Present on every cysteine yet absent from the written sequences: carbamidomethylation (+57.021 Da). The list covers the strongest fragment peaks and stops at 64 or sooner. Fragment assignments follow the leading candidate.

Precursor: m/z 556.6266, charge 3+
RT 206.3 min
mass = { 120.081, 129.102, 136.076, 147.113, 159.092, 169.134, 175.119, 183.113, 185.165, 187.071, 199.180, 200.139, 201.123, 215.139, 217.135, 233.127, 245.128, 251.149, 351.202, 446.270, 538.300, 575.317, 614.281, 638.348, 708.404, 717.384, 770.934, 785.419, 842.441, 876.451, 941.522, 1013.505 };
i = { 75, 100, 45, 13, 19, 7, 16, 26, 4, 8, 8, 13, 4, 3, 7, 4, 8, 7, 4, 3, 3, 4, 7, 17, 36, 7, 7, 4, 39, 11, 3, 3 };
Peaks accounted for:
  147.113 y1
  638.348 y6
  785.419 y7
  842.441 y8
  941.522 y9
  614.281 b6
  129.102 y1-H2O
  1013.505 b10-NH3
  120.081 Imm-F
Proposed peptides:
* QGDDVVLVGFGTFSVK	0.90
Modifications: none | Molecular formula: C76H118N18O24 | Monoisotopic mass: 1666.8566 Da | Precursor mass error: +0.8 ppm | From protein: DNA-binding protein HU-beta (hupB, Q88KI7) | Residues: 38-53 | Precursor neutral mass: 1666.858 Da | Residues the ladder does not order: Q1-V6, G11-V15

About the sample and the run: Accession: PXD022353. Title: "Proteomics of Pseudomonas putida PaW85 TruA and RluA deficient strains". The analysed material came from Pseudomonas putida KT2440. Sample details: strain: PaW85 (KT2440 isogenic); material: whole cells; genotype: rluA deletion; medium: M9 glucose + casamino acids; time: mid-log phase. enzyme=trypsin. Run on LTQ Orbitrap XL.